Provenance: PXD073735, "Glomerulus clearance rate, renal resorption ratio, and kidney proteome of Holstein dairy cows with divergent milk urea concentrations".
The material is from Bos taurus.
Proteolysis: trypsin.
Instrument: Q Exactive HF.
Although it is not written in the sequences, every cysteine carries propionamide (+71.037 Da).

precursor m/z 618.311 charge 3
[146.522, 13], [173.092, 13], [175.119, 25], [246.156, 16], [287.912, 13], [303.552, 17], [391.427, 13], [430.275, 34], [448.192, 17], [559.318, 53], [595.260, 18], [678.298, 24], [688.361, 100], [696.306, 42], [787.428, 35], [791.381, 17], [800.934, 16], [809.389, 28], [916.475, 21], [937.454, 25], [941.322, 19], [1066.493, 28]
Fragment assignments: {"175.119": "y1 +R", "246.156": "y2 +A", "430.275": "y4 +AL", "559.318": "y5 +E", "688.361": "y6 +E", "787.428": "y7 +V", "916.475": "y8 +E", "448.192": "b5", "595.260": "b6 +F", "696.306": "b7 +T", "809.389": "b8 +L", "937.454": "b9 +Q", "1066.493": "b10 +E", "678.298": "b7-H2O", "791.381": "b8-H2O"}
Call: (fo)-APGGHFTLQEVEEALAR
Certainty: 90%
Formula: C81H125N23O27 | Explained intensity: 82% | Bond coverage: 11 of 16 | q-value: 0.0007 | Protein: Alanine--glyoxylate aminotransferase (AGXT, A7MBF1) | Protein positions: 151-167 | Order not shown by the fragments: A1-H5, A14-L15